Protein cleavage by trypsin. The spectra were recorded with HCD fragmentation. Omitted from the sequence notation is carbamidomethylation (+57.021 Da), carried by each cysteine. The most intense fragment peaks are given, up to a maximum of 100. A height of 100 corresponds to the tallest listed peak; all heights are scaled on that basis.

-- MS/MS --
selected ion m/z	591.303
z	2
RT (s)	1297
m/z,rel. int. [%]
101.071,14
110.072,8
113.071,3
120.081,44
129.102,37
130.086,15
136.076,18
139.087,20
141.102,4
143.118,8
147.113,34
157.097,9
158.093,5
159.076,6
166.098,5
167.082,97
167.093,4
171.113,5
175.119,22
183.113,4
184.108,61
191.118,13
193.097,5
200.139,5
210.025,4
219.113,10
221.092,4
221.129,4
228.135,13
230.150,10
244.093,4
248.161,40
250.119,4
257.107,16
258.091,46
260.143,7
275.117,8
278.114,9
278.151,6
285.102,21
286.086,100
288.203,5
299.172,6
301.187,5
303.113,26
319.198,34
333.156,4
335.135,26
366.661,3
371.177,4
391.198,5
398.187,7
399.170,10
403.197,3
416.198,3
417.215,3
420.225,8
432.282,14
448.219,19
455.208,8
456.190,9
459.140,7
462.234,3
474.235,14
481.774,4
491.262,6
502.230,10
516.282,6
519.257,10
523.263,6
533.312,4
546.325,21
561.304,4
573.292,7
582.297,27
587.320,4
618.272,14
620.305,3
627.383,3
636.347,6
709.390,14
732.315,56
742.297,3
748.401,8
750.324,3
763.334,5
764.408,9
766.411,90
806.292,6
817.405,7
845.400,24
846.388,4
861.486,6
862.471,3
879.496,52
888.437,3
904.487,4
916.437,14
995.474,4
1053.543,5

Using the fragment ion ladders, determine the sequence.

A precursor at m/z 591.303 with charge 2+ means a neutral mass of 1180.591 Da.

Beginning at water plus a proton (19.018), read the y ions from the C-terminus:
y1 147.113: +128.095 = K
y2 248.161: +101.048 = T
y3 319.198: +71.037 = A
y4 432.282: +113.084 = L/I
y5 546.325: +114.043 = N
y6 709.390: +163.065 = Y
y7 766.411: +57.021 = G
y8 879.496: +113.085 = L/I
From the last y ion to the whole peptide (MH+): 302.10 = a gap that this step does not resolve

b series (read from the N-terminus; start 1.007, a proton):
b? 303.113: +302.106 = a gap that this step does not resolve
b? 416.198: +113.085 = L/I
b? 750.324: +334.126 = a gap that this step does not resolve

What the steps support is <gap 302.106>LGYNLATK; they leave the rest open. Read L as L or I.

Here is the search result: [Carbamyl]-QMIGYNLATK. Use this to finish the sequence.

302.106: [Carbamyl]-QM, 302.105 by calculation
Total: 1180.591 Da calculated, 1180.591 Da from the precursor.

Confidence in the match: 99%
Assignments: 286.086: b2-NH3 | 766.411: y7 | 732.315: b6-H2O | 879.496: y8 | 248.161: y2 | 129.102: y1-H2O | 147.113: y1 | 319.198: y3 | 582.297: parent-H2O(2+) | 303.113: b2 | 335.135: int. GYN | 845.400: b7-H2O | 285.102: b2-H2O | 546.325: y5 | 448.219: int. IGYN | 136.076: Imm-Y | 130.086: y1-NH3 | 101.071: Imm-Q | 709.390: y6 | 618.272: b5-H2O | 432.282: y4 | 916.437: b8-H2O | 228.135: int. NL | 399.170: b3-NH3 | 230.150: y2-H2O | 278.114: int. YN | 456.190: b4-NH3 | 748.401: y7-H2O | 455.208: b4-H2O | 143.118: int. IG-CO | 275.117: a2 | 398.187: b3-H2O | 861.486: y8-H2O | 299.172: int. NLA | 301.187: y3-H2O | 193.097: int. GY-CO | 391.198: int. YNL | 200.139: int. NL-CO | 171.113: int. IG | 250.119: int. YN-CO | 221.092: int. GY | 846.388: b7-NH3 | 416.198: b3 | 862.471: y8-NH3 | 462.234: int. YNLA | 750.324: b6